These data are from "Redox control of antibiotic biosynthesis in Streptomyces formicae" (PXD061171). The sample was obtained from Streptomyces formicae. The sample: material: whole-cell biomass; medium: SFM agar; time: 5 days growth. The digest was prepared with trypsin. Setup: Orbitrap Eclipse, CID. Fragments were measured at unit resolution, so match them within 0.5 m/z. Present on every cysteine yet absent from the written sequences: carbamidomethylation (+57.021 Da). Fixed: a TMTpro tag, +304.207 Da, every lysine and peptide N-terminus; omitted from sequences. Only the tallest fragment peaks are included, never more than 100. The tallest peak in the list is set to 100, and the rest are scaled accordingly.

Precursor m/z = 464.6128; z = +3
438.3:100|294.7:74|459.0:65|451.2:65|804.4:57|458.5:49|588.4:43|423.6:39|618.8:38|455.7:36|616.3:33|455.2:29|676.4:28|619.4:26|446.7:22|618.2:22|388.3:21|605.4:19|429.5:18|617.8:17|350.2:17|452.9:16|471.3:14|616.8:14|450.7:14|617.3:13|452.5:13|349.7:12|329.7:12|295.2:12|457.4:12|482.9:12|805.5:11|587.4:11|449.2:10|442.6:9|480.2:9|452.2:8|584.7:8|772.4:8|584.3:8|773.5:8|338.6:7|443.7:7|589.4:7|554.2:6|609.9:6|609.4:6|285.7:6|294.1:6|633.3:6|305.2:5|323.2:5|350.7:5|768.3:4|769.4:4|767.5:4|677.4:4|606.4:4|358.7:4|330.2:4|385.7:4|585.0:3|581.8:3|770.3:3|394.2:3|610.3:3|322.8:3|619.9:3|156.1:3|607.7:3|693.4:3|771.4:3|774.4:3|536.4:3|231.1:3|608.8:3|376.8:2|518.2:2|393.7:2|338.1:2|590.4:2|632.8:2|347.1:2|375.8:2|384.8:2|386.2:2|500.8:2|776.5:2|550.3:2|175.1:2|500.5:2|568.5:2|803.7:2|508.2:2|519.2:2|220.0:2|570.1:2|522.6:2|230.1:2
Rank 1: VGGSAQHK
Chance of being right: 0.98
PTMs: only the fixed ones
Elemental formula: C48[13C]14H104N14[15N]4O17
Calculated mass: 1390.8178 Da
Error: -0.9 ppm
Matched intensity: 29%
Bond coverage: 5 of 7
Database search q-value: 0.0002
Species: Streptomyces formicae
Residues whose order the peaks leave open: V1-G3
Fragment annotation:
ion	m/z
b5-H2O++	329.7
y1+	451.2
y1+ iso1	452.2
y6-H2O++	457.4
prec-H2O+++	459.0
b7++	471.3
b3+	518.2
b4-H2O+	587.4
y2+	588.4
y2+ iso1	589.4
b4+	605.4
b4+ iso1	606.4
b5+	676.4
b5+ iso1	677.4
b6+	804.4
b6+ iso1	805.5